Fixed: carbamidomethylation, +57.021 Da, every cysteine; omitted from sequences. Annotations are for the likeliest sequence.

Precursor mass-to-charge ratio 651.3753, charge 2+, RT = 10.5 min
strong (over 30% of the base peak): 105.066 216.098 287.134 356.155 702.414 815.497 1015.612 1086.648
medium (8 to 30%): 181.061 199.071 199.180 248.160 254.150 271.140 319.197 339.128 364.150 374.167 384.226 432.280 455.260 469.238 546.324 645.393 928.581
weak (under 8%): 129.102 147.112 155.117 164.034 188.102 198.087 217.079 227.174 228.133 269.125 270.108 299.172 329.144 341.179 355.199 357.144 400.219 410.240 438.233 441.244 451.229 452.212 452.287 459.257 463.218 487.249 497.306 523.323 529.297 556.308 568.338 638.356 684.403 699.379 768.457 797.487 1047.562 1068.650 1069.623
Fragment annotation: 147.11: y1, 248.16: y2, 319.20: y3, 432.28: y4, 546.32: y5, 645.39: y6, 702.41: y7, 815.50: y8, 928.58: y9, 1015.61: y10, 1086.65: y11, 216.10: b2, 287.13: b3, 374.17: b4, 487.25: b5, 129.10: y1-H2O, 529.30: y5-NH3, 684.40: y7-H2O, 797.49: y8-H2O, 1069.62: y11-NH3, 198.09: b2-H2O, 199.07: b2-NH3, 269.13: b3-H2O, 270.11: b3-NH3, 356.16: b4-H2O, 469.24: b5-H2O, 188.10: a2, 459.26: a5, 199.18: internal II-CO, 227.17: internal II, 228.13: internal NL, 271.14: internal GVN, 299.17: internal NLA, 384.23: internal IGVN, 400.22: internal QASI
First choice: SQASIIGVNLATK, 0.99
Molecular formula: C56H100N16O19 | Precursor mass error: +0.8 ppm | Intensity explained: 79% | Bonds covered: 11 of 12 | Measured neutral mass: 1300.736 Da | Order not fixed by the main ion series: S1-Q2

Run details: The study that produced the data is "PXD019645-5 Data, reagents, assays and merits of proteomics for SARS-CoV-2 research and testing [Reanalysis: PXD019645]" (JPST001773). Enzymatic digestion was performed using trypsin. MS/MS acquired on Orbitrap Fusion Lumos.